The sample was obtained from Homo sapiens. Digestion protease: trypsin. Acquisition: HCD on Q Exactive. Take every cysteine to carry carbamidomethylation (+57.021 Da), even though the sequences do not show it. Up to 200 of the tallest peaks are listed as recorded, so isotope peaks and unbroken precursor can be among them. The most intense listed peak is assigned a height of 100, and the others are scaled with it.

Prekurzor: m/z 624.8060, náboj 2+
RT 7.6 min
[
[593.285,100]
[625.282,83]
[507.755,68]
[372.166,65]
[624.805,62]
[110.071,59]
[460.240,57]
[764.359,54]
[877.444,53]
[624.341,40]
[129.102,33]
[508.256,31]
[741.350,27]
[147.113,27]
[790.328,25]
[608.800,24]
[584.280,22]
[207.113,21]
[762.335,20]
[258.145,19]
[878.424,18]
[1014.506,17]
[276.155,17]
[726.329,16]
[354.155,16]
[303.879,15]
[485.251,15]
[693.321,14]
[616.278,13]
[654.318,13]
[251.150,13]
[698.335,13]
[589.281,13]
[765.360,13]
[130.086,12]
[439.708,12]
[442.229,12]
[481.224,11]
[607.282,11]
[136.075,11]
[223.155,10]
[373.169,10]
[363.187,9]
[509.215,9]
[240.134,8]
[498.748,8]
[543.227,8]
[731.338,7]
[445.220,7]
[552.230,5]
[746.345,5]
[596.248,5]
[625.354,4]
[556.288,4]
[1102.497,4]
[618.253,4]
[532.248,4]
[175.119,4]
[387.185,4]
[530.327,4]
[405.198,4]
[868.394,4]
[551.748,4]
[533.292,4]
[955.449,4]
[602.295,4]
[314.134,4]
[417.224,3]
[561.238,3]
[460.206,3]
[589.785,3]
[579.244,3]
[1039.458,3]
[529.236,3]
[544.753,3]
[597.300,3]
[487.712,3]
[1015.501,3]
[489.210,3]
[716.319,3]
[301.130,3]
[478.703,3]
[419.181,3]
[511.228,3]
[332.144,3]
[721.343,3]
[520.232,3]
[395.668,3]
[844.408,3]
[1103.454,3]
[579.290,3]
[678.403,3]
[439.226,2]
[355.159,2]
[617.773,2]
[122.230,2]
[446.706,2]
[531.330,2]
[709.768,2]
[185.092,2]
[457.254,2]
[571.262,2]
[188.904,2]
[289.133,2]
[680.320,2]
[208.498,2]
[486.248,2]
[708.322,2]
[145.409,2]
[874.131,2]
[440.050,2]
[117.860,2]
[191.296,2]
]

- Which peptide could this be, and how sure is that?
  1. AYHLACKEEK | 99%

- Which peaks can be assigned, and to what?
  110.07 immonium H
129.10 y1-18
130.09 y1-17
136.08 immonium Y
147.11 y1
207.11 a2
223.16 HL-28 internal
251.15 HL internal
258.15 y2-18
276.16 y2
289.13 CK internal
301.13 YH internal
354.16 b3-18
355.16 b3-18 isotope
372.17 b3
373.17 b3 isotope
387.19 y3-18
405.20 y3
439.23 y7(2+)
457.25 a4
485.25 b4
489.21 ACKE internal
498.75 y8-18(2+)
507.76 y8(2+)
508.26 y8(2+) isotope
533.29 y4
551.75 b9(2+)
556.29 b5
589.28 y9(2+)
589.79 y9(2+) isotope
624.81 p(2+)
693.32 y5
716.32 b6
746.35 y6-18
764.36 y6
765.36 y6 isotope
844.41 b7
877.44 y7
955.45 b8-18
1014.51 y8
1015.50 y8 isotope
1102.50 b9

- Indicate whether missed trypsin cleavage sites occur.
  1, namely after K7.